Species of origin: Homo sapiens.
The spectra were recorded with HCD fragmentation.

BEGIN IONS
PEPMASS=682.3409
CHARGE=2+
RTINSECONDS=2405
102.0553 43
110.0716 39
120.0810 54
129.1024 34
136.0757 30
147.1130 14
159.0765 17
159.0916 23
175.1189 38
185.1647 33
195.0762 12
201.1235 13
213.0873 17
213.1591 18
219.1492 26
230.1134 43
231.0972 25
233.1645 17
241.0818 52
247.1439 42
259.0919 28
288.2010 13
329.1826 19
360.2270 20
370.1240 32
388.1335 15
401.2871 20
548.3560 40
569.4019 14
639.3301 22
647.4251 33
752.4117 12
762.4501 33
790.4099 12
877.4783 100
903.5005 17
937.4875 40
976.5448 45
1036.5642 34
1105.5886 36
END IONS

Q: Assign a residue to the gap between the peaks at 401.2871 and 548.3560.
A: The residue matching the gap of 147.0689 is phenylalanine (F), residue mass 147.0684.

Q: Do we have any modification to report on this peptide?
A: No, none.

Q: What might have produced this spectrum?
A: EEEVDDVFLIR, near certain

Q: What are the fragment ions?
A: a(1) = 102.06 | immonium F = 120.08 | y(1) = 175.12 | int. VF-CO = 219.15 | a(2) = 231.10 | b(2)-H2O = 241.08 | int. VF = 247.14 | b(2) = 259.09 | y(2) = 288.20 | int. VFL = 360.23 | b(3)-H2O = 370.12 | b(3) = 388.13 | y(3) = 401.29 | y(4) = 548.36 | y(5) = 647.43 | y(6) = 762.45 | y(7) = 877.48 | y(8) = 976.54 | y(9) = 1105.59